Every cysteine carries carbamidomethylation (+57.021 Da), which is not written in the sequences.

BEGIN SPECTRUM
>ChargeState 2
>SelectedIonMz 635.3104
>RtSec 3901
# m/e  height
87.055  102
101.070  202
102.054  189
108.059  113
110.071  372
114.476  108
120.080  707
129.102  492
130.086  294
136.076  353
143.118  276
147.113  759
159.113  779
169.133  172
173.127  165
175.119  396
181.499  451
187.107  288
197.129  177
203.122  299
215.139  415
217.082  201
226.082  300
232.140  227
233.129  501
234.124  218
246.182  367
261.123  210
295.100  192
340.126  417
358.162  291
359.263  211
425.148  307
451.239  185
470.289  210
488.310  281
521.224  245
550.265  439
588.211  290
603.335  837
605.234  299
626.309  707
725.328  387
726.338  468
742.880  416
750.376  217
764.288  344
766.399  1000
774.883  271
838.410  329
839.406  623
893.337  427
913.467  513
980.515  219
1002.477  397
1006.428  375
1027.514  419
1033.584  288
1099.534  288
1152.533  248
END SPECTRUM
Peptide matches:
* QNNFYDELVK, probability 99%
Mods: none | Elemental formula: C57H84N14O19 | Theoretical neutral mass: 1268.6037 Da | Explained intensity: 45% | Cleavages seen: 8 of 9 | From protein: RNA helicase (TGME49_298020, S8GUE5) | Organism: Toxoplasma gondii | Neutral mass: 1268.606 Da
Fragment ions: y1 147.113, y2 246.182, y3 359.263, y4 488.310, y5 603.335, y6 766.399, y7 913.467, y8 1027.514, y1-18 129.102, y1-17 130.086, b2-17 226.082, b3-17 340.126, b7-18 893.337, b8-18 1006.428, a1 101.070, p-18^2 626.309, internal DEL 358.162, internal YDEL 521.224, imm(N) 87.055, imm(E) 102.054, imm(F) 120.080, imm(Y) 136.076

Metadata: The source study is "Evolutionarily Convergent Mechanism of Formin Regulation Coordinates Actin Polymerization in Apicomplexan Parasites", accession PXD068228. Species of origin: Toxoplasma gondii ME49. The sample: strain: ME49; extract: in-gel tryptic digest. Cleaved with trypsin. Source instrument: Orbitrap Eclipse.